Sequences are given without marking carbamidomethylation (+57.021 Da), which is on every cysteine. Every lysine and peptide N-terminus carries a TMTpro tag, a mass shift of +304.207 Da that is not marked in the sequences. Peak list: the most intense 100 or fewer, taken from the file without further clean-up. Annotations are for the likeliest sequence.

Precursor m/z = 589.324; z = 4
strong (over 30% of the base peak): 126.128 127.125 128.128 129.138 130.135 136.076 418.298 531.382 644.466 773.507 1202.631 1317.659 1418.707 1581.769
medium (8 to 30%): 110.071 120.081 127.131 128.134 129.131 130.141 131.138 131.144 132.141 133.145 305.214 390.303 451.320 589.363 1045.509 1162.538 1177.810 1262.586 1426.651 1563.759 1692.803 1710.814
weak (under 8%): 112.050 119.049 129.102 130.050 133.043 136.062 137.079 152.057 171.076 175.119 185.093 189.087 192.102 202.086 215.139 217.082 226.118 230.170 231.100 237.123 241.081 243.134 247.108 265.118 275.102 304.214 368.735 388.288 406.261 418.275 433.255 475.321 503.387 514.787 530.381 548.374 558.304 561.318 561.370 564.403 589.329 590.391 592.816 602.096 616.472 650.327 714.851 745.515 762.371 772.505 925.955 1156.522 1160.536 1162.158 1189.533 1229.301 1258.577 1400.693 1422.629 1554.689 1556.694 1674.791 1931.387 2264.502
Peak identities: 175.119: y1; 304.214: y2^2; 368.735: y3^2; 433.255: y4^2; 514.787: y5^2; 558.304: y6^2; 1202.631: y7; 1317.659: y8; 1418.707: y9; 1581.769: y10; 1710.814: y11; 418.298: b1; 531.382: b2; 644.466: b3; 773.507: b4; 592.816: y7-18^2; 650.327: y8-18^2; 1400.693: y9-18; 1563.759: y10-18; 1692.803: y11-18; 390.303: a1; 503.387: a2; 616.472: a3; 745.515: a4; 189.087: internal TD-28; 215.139: internal LE-28; 217.082: internal TD; 237.123: internal YT-28; 243.134: internal LE; 247.108: internal YT-18; 265.118: internal YT; 136.076: Y immonium; 305.214: intact tag; 126.128: reporter ion; 127.125: reporter ion; 127.131: reporter ion; 128.128: reporter ion; 128.134: reporter ion; 129.131: reporter ion; 129.138: reporter ion; 130.135: reporter ion; 130.141: reporter ion; 131.138: reporter ion; 131.144: reporter ion; 132.141: reporter ion; 133.145: reporter ion; 137.079: Y immonium M+1
Candidates, best first:
1) LLLEYTDSSYEEKR	near certain
Mods: only the fixed ones
Formula: C93[13C]14H170N20[15N]4O34
Explained intensity: 81%
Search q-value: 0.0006
Neutral mass: 2353.267 Da
Order not fixed by the main ion series: none

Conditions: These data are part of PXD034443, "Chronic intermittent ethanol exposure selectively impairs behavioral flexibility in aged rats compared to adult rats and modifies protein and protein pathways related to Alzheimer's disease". Sample source (organism): Rattus norvegicus. Sample conditions: material: hippocampus; time: young adult (8 weeks old at start); extract: phosphopeptide enrichment; tmt mix: ethanol gavage and water gavage rats; fraction: 10. Proteolytic enzyme: trypsin. Spectra from Q Exactive HF.